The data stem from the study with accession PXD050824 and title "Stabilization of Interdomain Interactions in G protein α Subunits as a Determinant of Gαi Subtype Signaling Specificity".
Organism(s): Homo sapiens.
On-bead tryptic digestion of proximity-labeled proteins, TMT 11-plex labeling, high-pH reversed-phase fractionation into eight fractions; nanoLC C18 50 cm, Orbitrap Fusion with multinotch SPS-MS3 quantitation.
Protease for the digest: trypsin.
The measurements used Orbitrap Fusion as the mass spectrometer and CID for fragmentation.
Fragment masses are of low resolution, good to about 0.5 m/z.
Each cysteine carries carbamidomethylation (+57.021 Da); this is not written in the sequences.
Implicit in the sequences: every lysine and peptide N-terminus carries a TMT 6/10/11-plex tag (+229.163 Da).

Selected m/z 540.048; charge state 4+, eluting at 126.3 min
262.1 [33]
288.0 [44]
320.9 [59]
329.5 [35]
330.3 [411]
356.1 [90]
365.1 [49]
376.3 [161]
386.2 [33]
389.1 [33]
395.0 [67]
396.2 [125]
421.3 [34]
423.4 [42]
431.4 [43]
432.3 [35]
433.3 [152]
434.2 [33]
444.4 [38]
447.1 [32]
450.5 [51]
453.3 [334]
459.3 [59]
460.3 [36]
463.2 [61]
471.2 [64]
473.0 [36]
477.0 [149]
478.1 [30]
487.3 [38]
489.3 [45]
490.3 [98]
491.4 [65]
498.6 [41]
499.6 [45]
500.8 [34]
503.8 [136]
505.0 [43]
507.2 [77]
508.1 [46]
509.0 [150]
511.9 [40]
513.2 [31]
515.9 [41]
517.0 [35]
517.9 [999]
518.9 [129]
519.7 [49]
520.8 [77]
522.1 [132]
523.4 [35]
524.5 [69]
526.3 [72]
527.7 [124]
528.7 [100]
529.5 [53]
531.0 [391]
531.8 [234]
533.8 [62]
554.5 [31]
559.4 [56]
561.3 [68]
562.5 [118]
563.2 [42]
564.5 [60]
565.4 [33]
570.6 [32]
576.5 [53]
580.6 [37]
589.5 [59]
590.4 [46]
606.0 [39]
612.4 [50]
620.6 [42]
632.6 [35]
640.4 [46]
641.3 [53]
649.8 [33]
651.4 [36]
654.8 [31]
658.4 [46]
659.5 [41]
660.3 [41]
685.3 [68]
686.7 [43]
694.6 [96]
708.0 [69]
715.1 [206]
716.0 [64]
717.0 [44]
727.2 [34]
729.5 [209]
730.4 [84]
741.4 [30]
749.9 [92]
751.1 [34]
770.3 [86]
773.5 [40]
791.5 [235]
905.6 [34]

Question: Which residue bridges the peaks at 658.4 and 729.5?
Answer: The residue matching the gap of 71.1 is alanine (A), residue mass 71.0.

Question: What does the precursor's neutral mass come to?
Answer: The expression (m/z − 1.00728) × 4 evaluates to 2156.163 Da.

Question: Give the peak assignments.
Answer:
330.3  y4²⁺
376.3  y1
433.3  y2
434.2  y2 M+1
562.5  y3
658.4  b4
715.1  y11²⁺
729.5  b5
730.4  b5 M+1
749.9  b12²⁺

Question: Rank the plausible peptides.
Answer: IDVTAPDVSIEEPEGK
Confidence: almost certain

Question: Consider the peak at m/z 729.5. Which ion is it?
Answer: The ion at m/z 729.5 is b5, corresponding to the first 5 residues (IDVTA), charge 1+.